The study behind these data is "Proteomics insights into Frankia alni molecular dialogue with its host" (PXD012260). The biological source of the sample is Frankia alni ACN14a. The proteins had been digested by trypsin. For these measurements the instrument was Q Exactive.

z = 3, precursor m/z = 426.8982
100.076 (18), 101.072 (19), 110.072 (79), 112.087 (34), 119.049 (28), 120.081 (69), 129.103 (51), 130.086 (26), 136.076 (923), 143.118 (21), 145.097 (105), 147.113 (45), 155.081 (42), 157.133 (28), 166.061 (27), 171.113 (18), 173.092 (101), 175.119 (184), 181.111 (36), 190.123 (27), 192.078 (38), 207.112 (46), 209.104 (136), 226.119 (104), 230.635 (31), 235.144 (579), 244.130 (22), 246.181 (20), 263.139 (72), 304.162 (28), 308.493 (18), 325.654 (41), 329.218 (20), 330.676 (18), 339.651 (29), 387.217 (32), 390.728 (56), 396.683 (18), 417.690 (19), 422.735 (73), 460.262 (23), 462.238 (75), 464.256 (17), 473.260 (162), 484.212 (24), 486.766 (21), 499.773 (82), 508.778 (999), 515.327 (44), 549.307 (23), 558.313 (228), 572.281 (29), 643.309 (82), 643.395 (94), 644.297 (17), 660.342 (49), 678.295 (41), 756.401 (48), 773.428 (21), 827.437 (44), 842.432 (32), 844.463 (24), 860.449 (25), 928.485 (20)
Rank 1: YVATAIAERER
ID confidence: secure, 99%
PTMs: none
Calculated monoisotopic mass: 1277.6728 Da
Share of listed intensity explained: 76%
Bond coverage: 9 of 10
Source protein: Acetyltransferase (FRAAL4370, Q0RHL4)
Protein's organism: Frankia alni
Annotated peaks:
| m/z | ion |
|---|---|
| 112.087 | R-NH3 immonium |
| 136.076 | Y immonium |
| 143.118 | int(VA-CO) |
| 145.097 | int(AT-CO) |
| 155.081 | int(AT-H2O) |
| 171.113 | int(VA) |
| 173.092 | int(AT) |
| 175.119 | y1 |
| 226.119 | int(ATA-H2O) |
| 230.635 | y3++ |
| 235.144 | a2 |
| 244.130 | int(ATA) |
| 263.139 | b2 |
| 304.162 | y2 |
| 330.676 | y5++ |
| 387.217 | y6++ |
| 422.735 | y7++ |
| 460.262 | y3 |
| 464.256 | y8-H2O++ |
| 473.260 | y8++ |
| 499.773 | y9-H2O++ |
| 508.778 | y9++ |
| 549.307 | y10-H2O++ |
| 558.313 | y10++ |
| 572.281 | y4-NH3 |
| 660.342 | y5 |
| 756.401 | y6-NH3 |
| 773.428 | y6 |
| 827.437 | y7-NH3 |
| 844.463 | y7 |
| 928.485 | y8-NH3 |